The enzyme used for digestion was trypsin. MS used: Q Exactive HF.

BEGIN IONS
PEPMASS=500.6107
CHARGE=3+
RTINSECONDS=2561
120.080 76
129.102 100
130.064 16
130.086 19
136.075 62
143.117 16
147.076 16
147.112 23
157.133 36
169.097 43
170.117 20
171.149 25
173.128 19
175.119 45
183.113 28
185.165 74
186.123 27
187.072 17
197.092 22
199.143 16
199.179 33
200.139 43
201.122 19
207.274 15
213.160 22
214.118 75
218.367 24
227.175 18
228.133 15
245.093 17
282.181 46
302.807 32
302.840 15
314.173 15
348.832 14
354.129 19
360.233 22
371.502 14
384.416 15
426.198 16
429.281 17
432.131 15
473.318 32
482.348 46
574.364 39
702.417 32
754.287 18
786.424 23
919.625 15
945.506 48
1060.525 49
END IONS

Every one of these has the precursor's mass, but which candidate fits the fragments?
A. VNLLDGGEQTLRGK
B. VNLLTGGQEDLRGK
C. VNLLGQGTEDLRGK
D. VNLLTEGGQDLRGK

Pick A, VNLLDGGEQTLRGK.

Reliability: firm
Interpreted peaks:
147.112: y1
360.233: y3
473.318: y4
574.364: y5
702.417: y6
945.506: y9
1060.525: y10
214.118: b2
129.102: y1-H2O
130.086: y1-NH3
197.092: b2-NH3
186.123: a2